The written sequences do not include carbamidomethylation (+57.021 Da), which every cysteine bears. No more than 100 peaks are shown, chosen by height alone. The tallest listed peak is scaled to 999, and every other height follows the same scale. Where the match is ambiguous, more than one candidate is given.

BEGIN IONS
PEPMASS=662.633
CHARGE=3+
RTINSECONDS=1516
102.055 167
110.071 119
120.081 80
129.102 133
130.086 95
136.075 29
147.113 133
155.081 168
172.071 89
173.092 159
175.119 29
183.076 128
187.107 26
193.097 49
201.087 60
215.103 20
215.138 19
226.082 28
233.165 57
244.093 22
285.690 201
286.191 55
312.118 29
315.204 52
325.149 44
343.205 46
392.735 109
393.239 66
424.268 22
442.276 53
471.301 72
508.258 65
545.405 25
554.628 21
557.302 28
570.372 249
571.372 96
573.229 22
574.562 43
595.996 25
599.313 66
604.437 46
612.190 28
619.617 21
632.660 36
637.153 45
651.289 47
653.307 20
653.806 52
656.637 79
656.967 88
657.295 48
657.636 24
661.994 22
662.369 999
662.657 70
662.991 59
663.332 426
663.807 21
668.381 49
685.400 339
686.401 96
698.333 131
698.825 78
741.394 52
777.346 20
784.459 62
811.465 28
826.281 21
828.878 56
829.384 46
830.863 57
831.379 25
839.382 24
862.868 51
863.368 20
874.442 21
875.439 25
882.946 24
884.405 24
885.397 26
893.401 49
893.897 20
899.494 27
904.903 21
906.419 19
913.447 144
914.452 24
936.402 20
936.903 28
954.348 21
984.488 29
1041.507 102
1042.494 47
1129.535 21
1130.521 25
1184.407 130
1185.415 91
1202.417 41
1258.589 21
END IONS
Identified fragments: y(1) +K 147.113, y(3) +PA 315.204, y(4) +R 471.301, y(5) +V 570.372, y(5)(2+) 285.690, y(6) +D 685.400, y(6)(2+) 343.205, y(7) +V 784.459, y(7)(2+) 392.735, y(8) +D 899.494, y(10) +DD 1129.535, y(11) +E 1258.589, y(12)(2+) +H 698.333, y(14)(2+) +NF 828.878, y(15)(2+) +E 893.401, y(16)(3+) +A 619.617, b(2) +EA 201.087, b(10) 1202.417, y(1)-H2O 129.102, y(1)-NH3 130.086, y(6)-NH3 668.381, y(15)-H2O(2+) 884.405, b(2)-H2O 183.076, b(3)-H2O 312.118, b(5)-H2O 573.229, b(8)-H2O 954.348, b(10)-H2O 1184.407, a(1) 102.055, a(2) 173.092, precursor-H2O(3+) 656.637, internal DV-CO 187.107, internal DV 215.103, internal EN-H2O 226.082, internal EN 244.093, internal VRPA 424.268, H immonium 110.071, F immonium 120.081, y(5)(2+) M+1 286.191, y(7)(2+) M+1 393.239, y(5) M+1 571.372, precursor-H2O(3+) M+1 656.967, y(6) M+1 686.401, y(14)(2+) M+1 829.384, y(15)(2+) M+1 893.897, b(10)-H2O M+1 1185.415
Top candidate: EAENFHEDDDVDVRPAK (near certain, 99%)
Molecular formula: C83H124N24O33
Share of listed intensity explained: 49%
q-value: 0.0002
Taxon: Mus musculus
Residues whose order the peaks leave open: N4-F5, P15-A16

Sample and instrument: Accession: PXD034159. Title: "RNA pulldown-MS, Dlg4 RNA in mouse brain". Species sampled: Mus musculus. Protease for the digest: trypsin. These spectra were measured on Q Exactive HF.